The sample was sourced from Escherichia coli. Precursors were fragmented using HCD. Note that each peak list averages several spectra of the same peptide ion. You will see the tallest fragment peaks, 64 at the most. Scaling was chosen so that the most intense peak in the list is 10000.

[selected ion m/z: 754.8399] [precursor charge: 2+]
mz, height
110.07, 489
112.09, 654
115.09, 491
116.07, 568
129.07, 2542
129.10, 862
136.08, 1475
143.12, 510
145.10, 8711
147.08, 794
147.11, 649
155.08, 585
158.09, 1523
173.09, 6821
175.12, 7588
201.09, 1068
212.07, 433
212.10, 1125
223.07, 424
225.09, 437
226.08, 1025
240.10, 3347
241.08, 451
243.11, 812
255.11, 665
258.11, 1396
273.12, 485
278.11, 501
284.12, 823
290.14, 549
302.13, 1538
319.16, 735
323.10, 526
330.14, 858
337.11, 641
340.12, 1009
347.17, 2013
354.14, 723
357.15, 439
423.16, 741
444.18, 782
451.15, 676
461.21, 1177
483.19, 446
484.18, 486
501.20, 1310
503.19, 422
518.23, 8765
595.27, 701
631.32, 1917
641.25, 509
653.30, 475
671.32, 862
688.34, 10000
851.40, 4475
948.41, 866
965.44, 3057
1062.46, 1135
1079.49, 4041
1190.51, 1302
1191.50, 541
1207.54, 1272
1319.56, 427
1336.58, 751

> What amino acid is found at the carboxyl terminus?
Arginine, written R.

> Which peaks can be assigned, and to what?
175.12 y1 +R, 290.14 y2 +D, 347.17 y3 +G, 461.21 y4 +N, 518.23 y5 +G, 631.32 y6 +I, 688.34 y7 +G, 851.40 y8 +Y, 965.44 y9 +N, 1079.49 y10 +N, 1207.54 y11 +Q, 1336.58 y12 +E, 173.09 b2 +TA, 302.13 b3 +E, 158.09 y1-NH3, 273.12 y2-NH3, 330.14 y3-NH3, 444.18 y4-NH3, 501.20 y5-NH3, 948.41 y9-NH3, 1062.46 y10-NH3, 1190.51 y11-NH3, 595.27 y11-H2O^2, 1319.56 y12-NH3, 155.08 b2-H2O, 284.12 b3-H2O, 641.25 b6-NH3, 145.10 a2, 201.09 internal AE, 240.10 internal EQ-H2O, 243.11 internal QN, 258.11 internal EQ, 278.11 internal NY, 357.15 internal QNN, 112.09 immonium R-NH3, 136.08 immonium Y, 1191.50 y11-NH3 13C

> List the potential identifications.
TAEQNNYGIGNGDR [high, 99%]